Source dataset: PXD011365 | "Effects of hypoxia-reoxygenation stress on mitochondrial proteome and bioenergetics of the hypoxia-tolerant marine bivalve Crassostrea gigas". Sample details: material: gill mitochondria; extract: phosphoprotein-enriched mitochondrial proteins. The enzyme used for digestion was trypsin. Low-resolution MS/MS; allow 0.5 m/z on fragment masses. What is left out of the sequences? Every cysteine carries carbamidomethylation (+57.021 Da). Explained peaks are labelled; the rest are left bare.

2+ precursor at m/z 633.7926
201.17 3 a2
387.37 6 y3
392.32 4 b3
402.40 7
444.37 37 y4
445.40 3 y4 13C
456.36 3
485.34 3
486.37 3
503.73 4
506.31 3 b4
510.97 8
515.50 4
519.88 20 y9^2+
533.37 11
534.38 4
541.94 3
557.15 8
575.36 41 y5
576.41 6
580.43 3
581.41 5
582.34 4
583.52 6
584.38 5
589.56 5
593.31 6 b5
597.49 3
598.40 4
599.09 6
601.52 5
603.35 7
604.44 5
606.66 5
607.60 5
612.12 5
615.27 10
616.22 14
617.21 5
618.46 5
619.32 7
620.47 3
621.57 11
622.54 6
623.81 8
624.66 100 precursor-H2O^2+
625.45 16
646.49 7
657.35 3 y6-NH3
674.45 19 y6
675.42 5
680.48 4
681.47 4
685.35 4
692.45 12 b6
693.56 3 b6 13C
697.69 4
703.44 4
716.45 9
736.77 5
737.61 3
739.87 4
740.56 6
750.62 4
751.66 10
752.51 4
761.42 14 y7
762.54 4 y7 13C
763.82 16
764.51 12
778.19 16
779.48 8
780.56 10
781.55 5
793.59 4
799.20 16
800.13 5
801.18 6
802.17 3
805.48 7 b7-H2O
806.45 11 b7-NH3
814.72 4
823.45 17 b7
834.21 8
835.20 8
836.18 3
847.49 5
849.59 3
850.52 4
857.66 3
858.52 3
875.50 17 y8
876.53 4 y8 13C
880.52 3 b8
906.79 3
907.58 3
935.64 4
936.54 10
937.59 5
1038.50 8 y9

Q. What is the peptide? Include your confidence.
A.
1. DLYNSVMGPDR: very high, 99%